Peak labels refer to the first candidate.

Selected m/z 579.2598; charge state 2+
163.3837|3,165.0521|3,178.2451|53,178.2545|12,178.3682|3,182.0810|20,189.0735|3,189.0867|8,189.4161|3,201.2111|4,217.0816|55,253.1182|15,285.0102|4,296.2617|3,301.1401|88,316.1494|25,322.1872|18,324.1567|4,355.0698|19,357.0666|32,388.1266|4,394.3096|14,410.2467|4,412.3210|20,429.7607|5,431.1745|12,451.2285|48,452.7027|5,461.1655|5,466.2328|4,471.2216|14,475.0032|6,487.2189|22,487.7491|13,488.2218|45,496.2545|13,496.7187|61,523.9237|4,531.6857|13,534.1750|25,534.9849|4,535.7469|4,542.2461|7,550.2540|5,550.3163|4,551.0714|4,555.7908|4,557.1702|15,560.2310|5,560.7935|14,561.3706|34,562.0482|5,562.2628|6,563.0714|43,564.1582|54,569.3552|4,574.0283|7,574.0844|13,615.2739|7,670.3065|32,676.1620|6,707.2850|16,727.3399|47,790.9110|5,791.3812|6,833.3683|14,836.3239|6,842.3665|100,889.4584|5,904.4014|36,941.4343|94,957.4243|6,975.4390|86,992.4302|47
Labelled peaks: 189.0867 is a2, 217.0816 is b2, 316.1494 is b3, 322.1872 is y2, 431.1745 is b4, 451.2285 is y3, 471.2216 is y7++, 496.7187 is b8++, 535.7469 is y8++, 560.2310 is b5-H2O, 562.2628 is y4-H2O, 707.2850 is b6, 727.3399 is y5, 836.3239 is b7, 842.3665 is y6, 941.4343 is y7, 992.4302 is b8
Peptide call: SEVDFEERF - confident, 99%
Modified residues: none | Chemical formula: C51H72N12O19 | Monoisotopic mass: 1156.5037 Da | Bond coverage: 7 of 8 | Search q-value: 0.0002 | Measured neutral mass: 1156.505 Da
Probable co-eluting peptide: EESPVQYAAY (2+), giving 182.0810 is y1, 253.1182 is y2, 324.1567 is y3, 487.2189 is y4, 542.2461 is b5, 615.2739 is y5, 670.3065 is b6, 833.3683 is b7, 904.4014 is b8, 975.4390 is b9

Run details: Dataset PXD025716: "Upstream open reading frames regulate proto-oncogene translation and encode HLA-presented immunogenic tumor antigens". The specimen is from Homo sapiens. Immunopeptidome study searching for HLA class I ligands derived from upstream open reading frames (uORFs) in malignant and benign tissues to find tumor-associated antigens. This deposit holds only benign CD34-enriched hematopoietic progenitor cells from five donors, each measured in 3 to 5 technical replicate injections. Conditions of this sample: material: CD34-enriched hematopoietic progenitor cells from mobilized blood; clinical group: benign (no hematological malignancy); extract: HLA class I peptides (W6/32 immunoaffinity); method: nano-LC-MS/MS, Orbitrap Fusion Lumos, CID, positive. Measurement was carried out with no protease digestion. The experiment used CID for fragmentation.